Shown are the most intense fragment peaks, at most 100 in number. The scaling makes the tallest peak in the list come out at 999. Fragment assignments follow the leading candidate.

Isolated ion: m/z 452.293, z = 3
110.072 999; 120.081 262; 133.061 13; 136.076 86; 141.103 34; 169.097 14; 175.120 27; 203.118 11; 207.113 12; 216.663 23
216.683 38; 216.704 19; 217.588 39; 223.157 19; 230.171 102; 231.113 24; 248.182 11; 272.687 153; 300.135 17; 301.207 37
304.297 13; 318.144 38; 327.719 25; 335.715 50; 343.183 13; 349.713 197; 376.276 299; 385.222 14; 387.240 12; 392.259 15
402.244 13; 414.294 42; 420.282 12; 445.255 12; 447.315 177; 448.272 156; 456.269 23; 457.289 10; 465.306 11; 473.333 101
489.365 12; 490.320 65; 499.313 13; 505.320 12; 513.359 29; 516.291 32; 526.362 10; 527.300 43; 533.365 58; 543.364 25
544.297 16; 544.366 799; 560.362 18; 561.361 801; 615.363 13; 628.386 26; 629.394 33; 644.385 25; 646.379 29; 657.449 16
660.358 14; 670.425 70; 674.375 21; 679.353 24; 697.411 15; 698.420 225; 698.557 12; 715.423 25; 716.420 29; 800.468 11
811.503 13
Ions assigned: 376.276 is y1, 447.315 is y2, 544.366 is y3, 272.687 is y3++, 657.449 is y4, 301.207 is b1, 448.272 is b2, 561.361 is b3, 698.420 is b4, 349.713 is b4++, 811.503 is b5, 420.282 is a2, 533.365 is a3, 670.425 is a4, 141.103 is int PA-CO, 169.097 is int PA, 110.072 is imm H, 120.081 is imm F, 230.171 is cleaved tag
Best hit: [TMT6plex]-AFLHIPAK[TMT6plex]
Confidence in the match: very high, 99%
Theoretical neutral mass: 1353.8538 Da
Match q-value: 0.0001
Taxon: Rattus norvegicus
Measured neutral mass: 1353.857 Da
Order not fixed by the main ion series: none

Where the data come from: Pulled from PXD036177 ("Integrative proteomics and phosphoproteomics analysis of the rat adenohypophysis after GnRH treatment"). Species: Rattus norvegicus. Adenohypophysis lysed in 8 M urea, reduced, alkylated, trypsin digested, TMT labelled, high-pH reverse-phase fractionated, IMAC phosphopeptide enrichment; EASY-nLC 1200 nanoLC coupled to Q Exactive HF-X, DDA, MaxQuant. The sample: material: adenohypophysis; multiplexed conditions: negative control and GnRH (gonadorelin) treated. Digestion protease: trypsin. The experiment used HCD for fragmentation.